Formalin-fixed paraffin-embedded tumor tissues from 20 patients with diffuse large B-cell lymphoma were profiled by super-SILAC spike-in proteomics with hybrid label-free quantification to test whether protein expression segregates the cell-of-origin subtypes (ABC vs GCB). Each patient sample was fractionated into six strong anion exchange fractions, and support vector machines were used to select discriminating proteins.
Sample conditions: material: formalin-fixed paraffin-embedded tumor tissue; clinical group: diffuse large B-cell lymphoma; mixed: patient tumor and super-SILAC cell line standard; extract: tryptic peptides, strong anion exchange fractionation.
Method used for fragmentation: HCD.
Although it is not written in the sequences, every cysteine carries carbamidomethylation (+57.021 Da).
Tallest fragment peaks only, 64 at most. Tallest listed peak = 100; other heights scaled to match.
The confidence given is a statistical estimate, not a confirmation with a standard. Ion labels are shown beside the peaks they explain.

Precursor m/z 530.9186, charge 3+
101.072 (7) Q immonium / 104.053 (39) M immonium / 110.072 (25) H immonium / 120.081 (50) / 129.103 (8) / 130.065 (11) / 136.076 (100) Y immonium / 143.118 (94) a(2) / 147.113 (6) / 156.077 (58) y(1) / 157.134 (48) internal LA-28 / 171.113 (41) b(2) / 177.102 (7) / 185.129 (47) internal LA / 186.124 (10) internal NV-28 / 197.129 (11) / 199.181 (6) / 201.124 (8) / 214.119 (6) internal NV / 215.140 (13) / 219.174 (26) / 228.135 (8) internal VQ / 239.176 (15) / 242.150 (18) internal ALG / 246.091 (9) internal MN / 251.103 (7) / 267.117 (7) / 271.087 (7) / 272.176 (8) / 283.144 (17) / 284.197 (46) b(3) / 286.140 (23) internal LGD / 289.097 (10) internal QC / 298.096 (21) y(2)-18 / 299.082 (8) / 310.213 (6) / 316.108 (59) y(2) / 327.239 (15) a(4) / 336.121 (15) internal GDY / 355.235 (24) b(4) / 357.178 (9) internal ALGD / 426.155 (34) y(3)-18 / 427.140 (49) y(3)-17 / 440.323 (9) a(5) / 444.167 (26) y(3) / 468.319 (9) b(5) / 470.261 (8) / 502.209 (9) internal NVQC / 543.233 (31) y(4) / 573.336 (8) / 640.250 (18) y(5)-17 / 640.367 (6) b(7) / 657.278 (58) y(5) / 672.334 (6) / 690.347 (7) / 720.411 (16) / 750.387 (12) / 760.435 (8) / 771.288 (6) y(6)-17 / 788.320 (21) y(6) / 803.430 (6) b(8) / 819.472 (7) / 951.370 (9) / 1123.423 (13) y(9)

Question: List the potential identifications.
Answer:
1. GLLALGDYMNVQCH, very high, 99%

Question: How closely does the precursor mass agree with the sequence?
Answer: The computed m/z is 530.9183; the error is therefore +0.6 ppm.

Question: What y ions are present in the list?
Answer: y1, y2, y3, y4, y5, y6 and y9.